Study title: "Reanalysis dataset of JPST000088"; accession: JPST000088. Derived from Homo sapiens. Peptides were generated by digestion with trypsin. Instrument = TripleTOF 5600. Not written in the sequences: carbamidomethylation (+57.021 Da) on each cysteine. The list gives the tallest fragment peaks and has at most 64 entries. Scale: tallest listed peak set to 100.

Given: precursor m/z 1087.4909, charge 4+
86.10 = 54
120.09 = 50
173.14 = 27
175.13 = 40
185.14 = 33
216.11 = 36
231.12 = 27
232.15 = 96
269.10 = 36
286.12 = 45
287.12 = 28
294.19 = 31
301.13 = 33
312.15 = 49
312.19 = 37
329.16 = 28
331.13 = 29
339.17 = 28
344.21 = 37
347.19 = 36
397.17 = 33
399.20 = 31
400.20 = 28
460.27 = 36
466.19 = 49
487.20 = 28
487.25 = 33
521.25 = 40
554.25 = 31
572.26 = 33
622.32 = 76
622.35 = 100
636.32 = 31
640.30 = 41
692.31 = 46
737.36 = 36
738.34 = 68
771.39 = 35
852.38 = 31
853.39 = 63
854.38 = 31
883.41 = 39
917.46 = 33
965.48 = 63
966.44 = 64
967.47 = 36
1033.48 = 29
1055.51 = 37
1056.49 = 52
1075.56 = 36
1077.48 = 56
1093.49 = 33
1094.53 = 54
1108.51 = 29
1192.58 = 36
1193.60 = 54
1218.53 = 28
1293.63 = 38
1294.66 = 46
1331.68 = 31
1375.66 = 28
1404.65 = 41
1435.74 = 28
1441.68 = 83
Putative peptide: NGNLQYDLHYWLGNECSQDESGAAAIFTVQLDDYLNGR
Match probability: 0.90
Other candidates: none
Elemental formula: C189H276N52O65S; Calculated mass: 4345.9611 Da; Error: -6.1 ppm; Bond coverage: 10 of 37; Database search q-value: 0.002; Neutral mass: 4345.934 Da
What each peak is: 329.16 y3-NH3; 399.20 b4; 622.32 y5; 737.36 y6; 852.38 y7; 965.48 y8; 1055.51 b9; 1192.58 y10; 1218.53 b10; 1293.63 y11; 1404.65 b11